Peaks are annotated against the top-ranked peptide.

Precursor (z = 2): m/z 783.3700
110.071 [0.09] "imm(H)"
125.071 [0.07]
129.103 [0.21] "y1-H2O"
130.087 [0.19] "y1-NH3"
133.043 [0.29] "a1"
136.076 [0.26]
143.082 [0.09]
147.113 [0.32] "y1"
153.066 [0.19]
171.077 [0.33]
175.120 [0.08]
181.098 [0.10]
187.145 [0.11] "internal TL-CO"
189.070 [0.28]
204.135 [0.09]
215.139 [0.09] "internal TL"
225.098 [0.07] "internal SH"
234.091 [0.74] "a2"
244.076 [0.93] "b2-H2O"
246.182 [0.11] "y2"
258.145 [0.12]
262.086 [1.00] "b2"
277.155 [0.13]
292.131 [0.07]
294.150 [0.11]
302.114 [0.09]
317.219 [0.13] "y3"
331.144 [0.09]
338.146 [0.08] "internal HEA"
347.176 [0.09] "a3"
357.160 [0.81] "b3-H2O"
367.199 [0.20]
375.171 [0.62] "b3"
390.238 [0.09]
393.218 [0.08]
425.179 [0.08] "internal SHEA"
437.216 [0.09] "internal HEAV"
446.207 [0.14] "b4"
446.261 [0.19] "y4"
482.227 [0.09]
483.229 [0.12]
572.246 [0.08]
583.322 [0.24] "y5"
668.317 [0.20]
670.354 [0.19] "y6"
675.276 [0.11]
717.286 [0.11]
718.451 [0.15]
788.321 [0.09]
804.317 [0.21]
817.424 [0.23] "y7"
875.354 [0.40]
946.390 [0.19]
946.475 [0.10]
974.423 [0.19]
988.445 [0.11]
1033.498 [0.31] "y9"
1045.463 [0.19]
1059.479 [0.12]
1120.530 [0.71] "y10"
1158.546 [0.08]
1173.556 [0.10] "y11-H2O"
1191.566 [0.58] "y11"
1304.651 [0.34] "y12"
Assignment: C[Carbamidomethyl]TLASSEFSHEAVK - very high
Chemical formula: C66H104N18O24S
Error: +4.0 ppm
Share of listed intensity explained: 65%
Order not fixed by the main ion series: C1-T2, S6-E7

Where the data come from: The sample derives from Homo sapiens. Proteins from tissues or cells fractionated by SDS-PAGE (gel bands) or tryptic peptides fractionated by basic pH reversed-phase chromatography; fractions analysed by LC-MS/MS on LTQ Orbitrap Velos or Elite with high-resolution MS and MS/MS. These are HCD spectra.